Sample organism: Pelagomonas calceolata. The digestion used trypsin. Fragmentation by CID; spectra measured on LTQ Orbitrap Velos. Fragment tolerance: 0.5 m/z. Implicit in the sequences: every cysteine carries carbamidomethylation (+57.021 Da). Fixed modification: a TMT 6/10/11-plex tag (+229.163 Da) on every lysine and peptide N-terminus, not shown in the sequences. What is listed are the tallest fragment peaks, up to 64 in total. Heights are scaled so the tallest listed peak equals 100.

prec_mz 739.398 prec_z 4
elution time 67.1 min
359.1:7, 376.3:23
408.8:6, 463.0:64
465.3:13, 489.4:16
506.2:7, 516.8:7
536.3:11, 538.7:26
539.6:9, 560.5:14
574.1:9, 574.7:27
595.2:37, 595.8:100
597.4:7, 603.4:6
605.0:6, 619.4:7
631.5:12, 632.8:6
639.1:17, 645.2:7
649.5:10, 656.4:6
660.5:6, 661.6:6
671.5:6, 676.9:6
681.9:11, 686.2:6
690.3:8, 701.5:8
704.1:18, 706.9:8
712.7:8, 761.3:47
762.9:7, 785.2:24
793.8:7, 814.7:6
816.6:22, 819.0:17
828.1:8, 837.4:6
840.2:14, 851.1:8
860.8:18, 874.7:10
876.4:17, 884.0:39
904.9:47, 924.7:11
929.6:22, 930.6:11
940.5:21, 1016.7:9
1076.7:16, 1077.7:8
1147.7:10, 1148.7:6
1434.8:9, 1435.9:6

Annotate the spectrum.
m/z 376.3: y1 +K
m/z 489.4: y2 +L
m/z 560.5: y3 +A
m/z 631.5: y4 +A
m/z 924.7: y7 +PPV
m/z 463.0: y7^2+
m/z 595.8: y10^2+ +PPA
m/z 639.1: y11^2+ +S
m/z 761.3: y13^2+ +PF
m/z 819.0: y14^2+ +D
m/z 876.4: y15^2+ +D
m/z 904.9: y16^2+ +G
m/z 940.5: y17^2+ +A
m/z 816.6: b7
m/z 408.8: b7^2+
m/z 929.6: b8 +L
m/z 1076.7: b9 +F
m/z 1147.7: b10 +A
m/z 1434.8: b13 +GDD
m/z 840.2: b15^2+ +PF
m/z 874.7: b16-H2O^2+
m/z 712.7: y12^2+ or y5-H2O
m/z 930.6: b8 13C
m/z 1077.7: b9 13C
m/z 1148.7: b10 13C
m/z 1435.9: b13 13C

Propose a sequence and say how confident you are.
1. SAQGGDALFAGDDPFSPPAPPVAALK (0.99)